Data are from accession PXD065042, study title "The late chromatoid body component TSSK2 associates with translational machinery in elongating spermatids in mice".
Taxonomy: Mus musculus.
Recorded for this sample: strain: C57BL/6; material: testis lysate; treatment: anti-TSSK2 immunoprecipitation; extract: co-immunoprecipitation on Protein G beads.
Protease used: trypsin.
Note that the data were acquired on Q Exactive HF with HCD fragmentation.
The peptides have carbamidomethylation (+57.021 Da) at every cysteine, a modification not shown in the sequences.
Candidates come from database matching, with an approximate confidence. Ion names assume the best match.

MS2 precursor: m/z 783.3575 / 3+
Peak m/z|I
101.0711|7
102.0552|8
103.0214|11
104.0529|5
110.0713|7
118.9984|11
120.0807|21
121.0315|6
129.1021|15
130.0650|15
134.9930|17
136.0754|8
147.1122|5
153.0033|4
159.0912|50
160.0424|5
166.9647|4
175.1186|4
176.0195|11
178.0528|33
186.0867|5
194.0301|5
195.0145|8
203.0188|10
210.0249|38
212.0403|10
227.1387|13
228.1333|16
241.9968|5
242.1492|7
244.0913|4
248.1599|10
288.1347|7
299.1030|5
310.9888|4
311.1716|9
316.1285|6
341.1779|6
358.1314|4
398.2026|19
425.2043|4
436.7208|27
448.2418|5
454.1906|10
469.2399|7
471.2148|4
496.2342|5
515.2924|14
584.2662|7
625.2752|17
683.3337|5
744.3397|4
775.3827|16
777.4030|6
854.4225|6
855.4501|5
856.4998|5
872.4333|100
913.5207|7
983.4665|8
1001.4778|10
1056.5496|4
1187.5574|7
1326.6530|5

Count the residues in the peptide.
Length: 21 residues.

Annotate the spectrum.
147.1122: y_1 +K
248.1599: y_2 +T
448.2418: y_4 +AE
775.3827: y_7 +PTE
872.4333: y_8 +P
436.7208: y_8++
1001.4778: y_9 +E
1187.5574: y_10 +W
227.1387: b_2 +[+42.0106]-AL
341.1779: b_3 +N
398.2026: b_4 +G
469.2399: b_5 +A
584.2662: b_6 +D
683.3337: b_7 +V
129.1021: y_1-H2O
854.4225: y_8-H2O
983.4665: y_9-H2O
228.1333: int. LN
244.0913: int. GAD
288.1347: int. TW
316.1285: int. WE
425.2043: int. EPPT
102.0552: Imm-E
120.0807: Imm-F
159.0912: Imm-W

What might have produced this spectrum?
[+42.0106]-ALNGADVDDFTWEPPTEAETK - very high, 99%

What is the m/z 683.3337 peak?
For m/z 683.3337, the assignment is b_7: the first 7 residues (ALNGADV), charge 1+.

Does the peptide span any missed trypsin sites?
Zero missed sites.

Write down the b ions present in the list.
b2, b3, b4, b5, b6 and b7.